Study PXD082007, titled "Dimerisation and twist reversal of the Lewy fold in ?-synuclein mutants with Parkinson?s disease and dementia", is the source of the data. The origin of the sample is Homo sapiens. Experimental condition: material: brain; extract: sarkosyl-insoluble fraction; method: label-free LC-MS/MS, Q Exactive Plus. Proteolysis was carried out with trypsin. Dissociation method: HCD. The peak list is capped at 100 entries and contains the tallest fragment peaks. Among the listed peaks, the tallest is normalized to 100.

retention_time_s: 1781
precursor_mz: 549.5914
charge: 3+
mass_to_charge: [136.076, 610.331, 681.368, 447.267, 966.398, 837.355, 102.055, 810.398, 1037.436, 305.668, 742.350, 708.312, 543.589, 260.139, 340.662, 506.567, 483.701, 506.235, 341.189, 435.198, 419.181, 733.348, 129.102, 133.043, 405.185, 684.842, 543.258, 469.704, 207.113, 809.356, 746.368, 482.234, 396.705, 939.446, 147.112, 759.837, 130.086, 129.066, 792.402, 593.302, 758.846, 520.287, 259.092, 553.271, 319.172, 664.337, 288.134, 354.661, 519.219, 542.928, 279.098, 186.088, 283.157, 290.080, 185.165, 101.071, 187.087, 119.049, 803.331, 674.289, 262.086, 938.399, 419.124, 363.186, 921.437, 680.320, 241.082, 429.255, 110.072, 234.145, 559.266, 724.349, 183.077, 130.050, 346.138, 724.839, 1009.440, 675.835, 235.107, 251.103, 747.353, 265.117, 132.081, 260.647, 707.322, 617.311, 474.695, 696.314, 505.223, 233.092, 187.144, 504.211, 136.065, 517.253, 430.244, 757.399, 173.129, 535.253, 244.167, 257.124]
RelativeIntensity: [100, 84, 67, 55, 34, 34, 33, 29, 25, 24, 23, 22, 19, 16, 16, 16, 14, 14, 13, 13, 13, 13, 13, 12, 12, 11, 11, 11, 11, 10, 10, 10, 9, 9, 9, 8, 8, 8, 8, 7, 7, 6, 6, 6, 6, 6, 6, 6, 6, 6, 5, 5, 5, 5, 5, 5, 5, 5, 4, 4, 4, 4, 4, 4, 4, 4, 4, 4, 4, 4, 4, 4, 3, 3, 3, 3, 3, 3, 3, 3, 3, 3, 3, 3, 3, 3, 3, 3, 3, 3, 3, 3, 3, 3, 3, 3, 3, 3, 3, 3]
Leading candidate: YDRIC(cam)EEAYGRSK (prob. 0.99)
Modifications: carbamidomethylation on C5
Molecular formula: C69H107N21O24S
Calculated monoisotopic mass: 1645.7519 Da
Mass error: +0.3 ppm
Cleavages seen: 10 of 12
Order not fixed by the main ion series: I4-C5, G10-R11
What each peak is: 136.08: imm Y | 610.33: y5 | 681.37: y6 | 447.27: y4 | 966.40: b7 | 837.36: b6 | 102.06: imm E | 1037.44: b8 | 305.67: y5(2+) | 742.35: y12(2+) | 708.31: b5 | 543.59: p-H2O(3+) | 483.70: b7(2+) | 341.19: y6(2+) | 435.20: b3 | 419.18: b6(2+) | 733.35: y12-H2O(2+) | 129.10: y1-H2O | 133.04: imm C(cam) | 684.84: y11(2+) | 207.11: internal-AY-CO | 809.36: a6 | 396.71: y7-H2O(2+) | 939.45: y8 | 147.11: y1 | 130.09: y1-NH3 | 792.40: y7-H2O | 593.30: y5-NH3 | 259.09: internal-EE | 664.34: y6-NH3 | 354.66: b5(2+) | 519.22: b8(2+) | 279.10: b2 | 290.08: internal-C(cam)E | 262.09: internal-C(cam)E-CO | 938.40: a7 | 419.12: internal-C(cam)EE | 921.44: y8-H2O | 680.32: a5 | 241.08: internal-EE-H2O | 429.26: y4-H2O | 234.15: y2 | 559.27: internal-RIC(cam)E | 1009.44: a8 | 675.84: y11-H2O(2+) | 235.11: internal-AY | 251.10: a2 | 474.70: b7-H2O(2+) | 430.24: y4-NH3